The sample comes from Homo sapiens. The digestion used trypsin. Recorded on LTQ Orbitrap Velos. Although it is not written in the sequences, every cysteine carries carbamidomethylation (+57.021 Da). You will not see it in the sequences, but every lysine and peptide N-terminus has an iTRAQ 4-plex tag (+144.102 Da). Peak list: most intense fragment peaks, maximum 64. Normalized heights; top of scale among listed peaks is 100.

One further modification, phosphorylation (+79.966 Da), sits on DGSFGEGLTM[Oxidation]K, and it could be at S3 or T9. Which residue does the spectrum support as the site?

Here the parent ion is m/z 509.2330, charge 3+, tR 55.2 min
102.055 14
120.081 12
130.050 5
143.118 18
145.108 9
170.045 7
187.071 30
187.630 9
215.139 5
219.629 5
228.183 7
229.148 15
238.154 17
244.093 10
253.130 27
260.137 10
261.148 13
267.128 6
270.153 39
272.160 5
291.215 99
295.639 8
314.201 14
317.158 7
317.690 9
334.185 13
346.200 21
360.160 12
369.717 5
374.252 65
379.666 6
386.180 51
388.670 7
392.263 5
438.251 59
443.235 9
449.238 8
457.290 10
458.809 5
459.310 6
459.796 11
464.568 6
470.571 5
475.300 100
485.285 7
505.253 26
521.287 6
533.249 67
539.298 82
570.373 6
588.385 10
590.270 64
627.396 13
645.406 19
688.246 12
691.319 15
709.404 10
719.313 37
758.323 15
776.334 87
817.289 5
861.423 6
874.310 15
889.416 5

Modified at S3: DGS[Phospho]FGEGLTM[Oxidation]K. Ion(s) y3(2+) at 270.153, y3 at 539.298 and b7 at 874.310: match for S3, no match for T9.

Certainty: 99%
Peaks accounted for: 475.300 (y3-64), 291.215 (y1), 776.334 (b7-98), 539.298 (y3), 533.249 (b4-98), 374.252 (y2-64), 590.270 (b5-98), 438.251 (y2), 386.180 (b3-98), 270.153 (y3(2+)), 719.313 (b6-98), 187.071 (internal-GE), 346.200 (y5-18(2+)), 645.406 (y5-64), 238.154 (y3-64(2+)), 874.310 (b7), 102.055 (immonium E), 261.148 (y3-18(2+)), 688.246 (b5), 120.081 (immonium F), 260.137 (b1), 709.404 (y5), 588.385 (y4-64), 244.093 (internal-GEG), 145.108 (intact tag), 317.690 (y4-18(2+)), 187.630 (y2-64(2+)), 317.158 (b2), 521.287 (y3-18), 272.160 (internal-GLT), 219.629 (y2(2+)), 215.139 (internal-LT), 817.289 (b6), 889.416 (b8-98)